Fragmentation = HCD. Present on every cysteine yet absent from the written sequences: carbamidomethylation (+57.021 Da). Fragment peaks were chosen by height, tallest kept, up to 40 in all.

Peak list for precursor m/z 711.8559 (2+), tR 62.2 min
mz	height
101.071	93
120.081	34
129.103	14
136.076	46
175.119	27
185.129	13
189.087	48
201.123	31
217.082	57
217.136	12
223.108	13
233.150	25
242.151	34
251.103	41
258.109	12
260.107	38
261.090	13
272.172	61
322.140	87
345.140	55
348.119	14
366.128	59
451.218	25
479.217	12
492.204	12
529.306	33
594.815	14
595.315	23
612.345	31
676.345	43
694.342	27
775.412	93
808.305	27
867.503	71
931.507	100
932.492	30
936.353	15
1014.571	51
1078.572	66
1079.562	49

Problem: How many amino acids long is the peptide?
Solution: The peptide is 13 residues long.

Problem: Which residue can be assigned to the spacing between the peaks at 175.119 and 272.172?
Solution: It works out to 97.053, which fits proline (P) (residue mass 97.053).

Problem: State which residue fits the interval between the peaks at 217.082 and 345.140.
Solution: The spacing of 128.058 matches glutamine (Q), whose residue mass is 128.059.

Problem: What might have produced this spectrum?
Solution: SEQFGVVM[Oxidation]GTVPR
ID confidence: 0.99
Alternatives: none close

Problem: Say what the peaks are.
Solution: {"y1+": 175.119, "y2+": 272.172, "y5+": 529.306, "y6+": 676.345, "y7+": 775.412, "y9+": 931.507, "y10+": 1078.572, "b2+": 217.082, "b3+": 345.140, "b4+": 492.204, "y6-CH4SO+": 612.345, "y9-CH4SO+": 867.503, "y10-CH4SO+": 1014.571, "y11-H2O++": 594.815, "a2+": 189.087, "internal-TV": 201.123, "internal-EQ": 258.109, "Imm-Q": 101.071, "Imm-F": 120.081}

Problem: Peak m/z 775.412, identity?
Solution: Assignment for m/z 775.412: y7+, i.e. the last 7 residues (VMGTVPR), charge 1+.